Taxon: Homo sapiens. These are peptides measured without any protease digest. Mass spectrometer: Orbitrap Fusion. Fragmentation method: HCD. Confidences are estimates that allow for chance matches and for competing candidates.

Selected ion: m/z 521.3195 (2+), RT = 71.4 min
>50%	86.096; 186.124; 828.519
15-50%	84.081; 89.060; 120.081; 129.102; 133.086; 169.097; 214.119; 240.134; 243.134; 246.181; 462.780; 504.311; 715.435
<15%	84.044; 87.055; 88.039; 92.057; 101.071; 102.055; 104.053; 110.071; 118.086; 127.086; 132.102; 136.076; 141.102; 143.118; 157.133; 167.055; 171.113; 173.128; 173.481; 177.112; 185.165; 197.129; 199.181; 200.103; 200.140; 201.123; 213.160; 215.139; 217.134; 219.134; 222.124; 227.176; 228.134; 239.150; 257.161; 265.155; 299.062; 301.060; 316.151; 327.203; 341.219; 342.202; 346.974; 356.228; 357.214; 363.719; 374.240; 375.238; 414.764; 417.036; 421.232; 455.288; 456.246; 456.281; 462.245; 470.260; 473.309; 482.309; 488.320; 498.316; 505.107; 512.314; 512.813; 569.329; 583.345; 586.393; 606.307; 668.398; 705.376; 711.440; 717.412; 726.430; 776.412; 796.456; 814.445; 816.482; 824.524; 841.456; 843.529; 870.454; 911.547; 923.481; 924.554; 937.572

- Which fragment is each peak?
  [(186.124, "a2"), (828.519, "y7"), (86.096, "imm(L/I)"), (214.119, "b2"), (84.081, "imm(K-NH3)"), (243.134, "int(LE)"), (715.435, "y6"), (462.780, "b8++"), (246.181, "y2"), (586.393, "y5"), (327.203, "b3"), (118.086, "y1"), (473.309, "y4"), (215.139, "int(LE-CO)"), (84.044, "imm(E-H2O)"), (228.134, "int(VQ)"), (374.240, "y3"), (185.165, "int(VL-CO)"), (357.214, "y3-NH3"), (356.228, "y3-H2O"), (796.456, "b7"), (456.246, "b4"), (512.813, "parent-H2O++ M+1"), (257.161, "int(QK)"), (512.314, "parent-H2O++"), (101.071, "imm(Q)"), (569.329, "b5"), (668.398, "b6"), (213.160, "int(VL)"), (87.055, "a1"), (455.288, "y8-H2O++"), (341.219, "int(IVQ)"), (342.202, "int(VLE)"), (456.281, "y4-NH3"), (102.055, "imm(E)"), (470.260, "int(EIVQ)"), (924.554, "b8"), (414.764, "y7++"), (200.140, "int(VQ-CO)")]

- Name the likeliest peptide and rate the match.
  NVLEIVQKV (confidence 99%)
Likely also present: AVMKQFAFV (2+), giving b2 171.113, y2 265.155, b6 705.376, b7 776.412, y7 870.454, b8 923.481